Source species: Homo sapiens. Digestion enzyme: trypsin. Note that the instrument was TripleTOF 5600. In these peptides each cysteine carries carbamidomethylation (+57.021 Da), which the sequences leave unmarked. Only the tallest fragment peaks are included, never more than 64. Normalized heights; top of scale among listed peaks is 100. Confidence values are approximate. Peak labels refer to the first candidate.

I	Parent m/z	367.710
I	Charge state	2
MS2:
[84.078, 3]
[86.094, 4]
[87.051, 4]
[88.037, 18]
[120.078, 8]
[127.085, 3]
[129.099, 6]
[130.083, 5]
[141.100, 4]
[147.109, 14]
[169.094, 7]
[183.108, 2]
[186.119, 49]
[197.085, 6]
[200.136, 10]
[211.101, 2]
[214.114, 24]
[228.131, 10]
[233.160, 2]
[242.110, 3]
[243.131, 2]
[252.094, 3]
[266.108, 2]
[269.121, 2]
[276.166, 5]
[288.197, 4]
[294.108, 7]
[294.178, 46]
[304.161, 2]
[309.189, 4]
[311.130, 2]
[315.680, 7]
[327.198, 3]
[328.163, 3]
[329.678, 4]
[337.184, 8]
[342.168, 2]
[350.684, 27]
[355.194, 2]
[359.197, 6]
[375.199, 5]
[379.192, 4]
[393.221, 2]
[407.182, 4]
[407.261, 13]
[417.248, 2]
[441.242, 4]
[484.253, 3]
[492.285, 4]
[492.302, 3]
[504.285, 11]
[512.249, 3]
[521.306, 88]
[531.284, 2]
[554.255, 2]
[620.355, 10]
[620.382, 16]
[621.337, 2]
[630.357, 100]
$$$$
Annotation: Imm-L/I at 86.094, Imm-F at 120.078, y1-H2O at 129.099, y1-NH3 at 130.083, y1 at 147.109, a2 at 200.136, b2 at 228.131, y2-H2O at 276.166, y2 at 294.178, b3-H2O at 309.189, b3 at 327.198, p-NH3 2+ at 359.197, b5 at 441.242, y6 at 621.337
ID: INVGGFK
Certainty: tentative
Other possibilities: LNVGGFK, tentative
Observed mass: 733.405 Da